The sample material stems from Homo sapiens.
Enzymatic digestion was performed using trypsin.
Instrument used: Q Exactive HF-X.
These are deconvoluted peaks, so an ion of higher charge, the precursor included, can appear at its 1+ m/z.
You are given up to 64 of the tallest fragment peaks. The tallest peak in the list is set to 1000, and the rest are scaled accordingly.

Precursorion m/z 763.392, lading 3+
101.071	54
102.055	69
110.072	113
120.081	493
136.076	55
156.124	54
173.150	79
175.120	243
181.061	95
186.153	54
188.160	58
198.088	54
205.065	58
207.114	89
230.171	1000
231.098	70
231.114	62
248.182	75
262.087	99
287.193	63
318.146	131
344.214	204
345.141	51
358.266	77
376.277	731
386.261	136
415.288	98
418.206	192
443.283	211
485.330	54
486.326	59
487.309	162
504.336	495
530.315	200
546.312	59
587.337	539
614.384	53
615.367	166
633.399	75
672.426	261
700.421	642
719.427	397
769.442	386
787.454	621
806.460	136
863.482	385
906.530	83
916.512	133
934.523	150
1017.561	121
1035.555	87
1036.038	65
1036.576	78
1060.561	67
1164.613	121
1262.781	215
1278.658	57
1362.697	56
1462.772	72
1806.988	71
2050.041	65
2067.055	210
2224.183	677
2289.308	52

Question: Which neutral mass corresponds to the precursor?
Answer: 2287.154 Da; that is (m/z − 1.00728) times 3.

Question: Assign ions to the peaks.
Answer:
y1+	376.28
y2+	504.34
y4+	719.43
y5+	806.46
y6+	863.48
b1+	344.21
b2+	443.28
b3+	530.32
b4+	587.34
b5+	700.42
b6+	787.45
b7+	934.52
b9+	1164.61
b10+	1278.66
y1-H2O+	358.27
y2-H2O+	486.33
y2-NH3+	487.31
y3-H2O+	614.38
y3-NH3+	615.37
y8-CH4SO+	1060.56
b6-H2O+	769.44
b7-H2O+	916.51
b8-H2O+	1017.56
a2+	415.29
a5+	672.43
a7+	906.53
internal M(ox)G	205.07
internal TE	231.10
internal NM(ox)	262.09
internal TEN	345.14
imm. Q	101.07
imm. E	102.06
imm. F	120.08
intact tag	230.17

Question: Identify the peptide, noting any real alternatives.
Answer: (tmt)-NVSGISFTENM(ox)GSSQQK(tmt) (confidence 99%)